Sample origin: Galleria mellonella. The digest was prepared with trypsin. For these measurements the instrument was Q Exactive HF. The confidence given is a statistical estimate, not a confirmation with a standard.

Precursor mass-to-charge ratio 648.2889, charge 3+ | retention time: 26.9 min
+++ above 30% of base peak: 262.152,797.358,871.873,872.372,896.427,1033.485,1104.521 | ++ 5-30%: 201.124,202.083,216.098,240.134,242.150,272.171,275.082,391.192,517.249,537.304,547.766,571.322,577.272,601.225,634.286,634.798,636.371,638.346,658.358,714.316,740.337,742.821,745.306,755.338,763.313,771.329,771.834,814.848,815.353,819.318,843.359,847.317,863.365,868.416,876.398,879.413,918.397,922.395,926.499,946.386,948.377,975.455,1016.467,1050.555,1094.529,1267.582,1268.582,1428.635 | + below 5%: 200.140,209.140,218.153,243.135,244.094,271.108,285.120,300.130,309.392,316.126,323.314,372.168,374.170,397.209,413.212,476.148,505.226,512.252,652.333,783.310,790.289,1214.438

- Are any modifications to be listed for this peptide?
  Yes, specifically carbamidomethylation on C8.

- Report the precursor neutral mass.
  1941.845 Da, i.e. (m/z − 1.00728) × 3.

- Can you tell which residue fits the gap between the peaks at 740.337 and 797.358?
  Gap: 57.021 | Match: glycine (G) | Residue mass: 57.021

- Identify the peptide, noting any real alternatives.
  #1 VTGGSGGC(cam)YAHVGYWESR, 0.99

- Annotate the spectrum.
  y6 (797.358), y7 (896.427), y16(2+) isotope (872.372), y8 (1033.485), y16(2+) (871.873), y2 (262.152), y9 (1104.521), b2 (201.124), y17(2+) (922.395), y14(2+) isotope (815.353), y13(2+) isotope (771.834), y13(2+) (771.329), y4 (577.272), y15(2+) (843.359), y10 isotope (1268.582), y10 (1267.582), y8(2+) (517.249), y14(2+) (814.848), y3 (391.192), y5 (740.337), internal GGS (202.083), y11(2+) (714.316), internal TGG (216.098), y16-17(2+) (863.365), y12(2+) (742.821), b3-18 (240.134), y8-17 (1016.467), internal GGC(cam) (275.082), internal YAH (372.168), y3-17 (374.170)